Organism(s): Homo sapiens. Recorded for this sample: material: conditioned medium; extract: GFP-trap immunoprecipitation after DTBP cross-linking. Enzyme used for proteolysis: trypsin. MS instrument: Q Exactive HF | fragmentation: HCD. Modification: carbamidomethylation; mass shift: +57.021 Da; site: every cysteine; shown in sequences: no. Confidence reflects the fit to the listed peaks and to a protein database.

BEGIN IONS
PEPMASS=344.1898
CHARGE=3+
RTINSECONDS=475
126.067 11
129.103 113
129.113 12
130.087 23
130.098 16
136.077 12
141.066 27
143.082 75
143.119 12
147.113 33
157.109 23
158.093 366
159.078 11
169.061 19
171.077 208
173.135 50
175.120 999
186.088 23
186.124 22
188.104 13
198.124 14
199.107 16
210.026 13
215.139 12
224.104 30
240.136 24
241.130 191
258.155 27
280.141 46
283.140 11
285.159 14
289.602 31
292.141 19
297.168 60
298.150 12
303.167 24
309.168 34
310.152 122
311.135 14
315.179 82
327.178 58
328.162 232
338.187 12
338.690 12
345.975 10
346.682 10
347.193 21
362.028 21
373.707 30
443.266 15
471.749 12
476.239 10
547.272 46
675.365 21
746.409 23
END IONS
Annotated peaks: 147.11 (y1 +K), 347.19 (y3 +AE), 476.24 (y4 +E), 547.27 (y5 +A), 675.37 (y6 +K), 338.19 (y6++), 746.41 (y7 +A), 373.71 (y7++), 186.09 (b2 +AN), 285.16 (b3 +V), 129.10 (y1-H2O), 130.09 (y1-NH3), 471.75 (y9-NH3++), 169.06 (b2-NH3), 158.09 (a2)
Interpretation: ANVAKAEAEK
Certainty: high
Mods: none | Molecular formula: C43H75N13O16 | Monoisotopic mass: 1029.5455 Da | Cleavages seen: 7 of 9 | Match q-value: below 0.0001 | From protein: Large ribosomal subunit protein bL12m (MRPL12, P52815) | Position in protein: 174-183 | Protein's organism: Homo sapiens | Residues the ladder does not order: A1-N2, A8-E9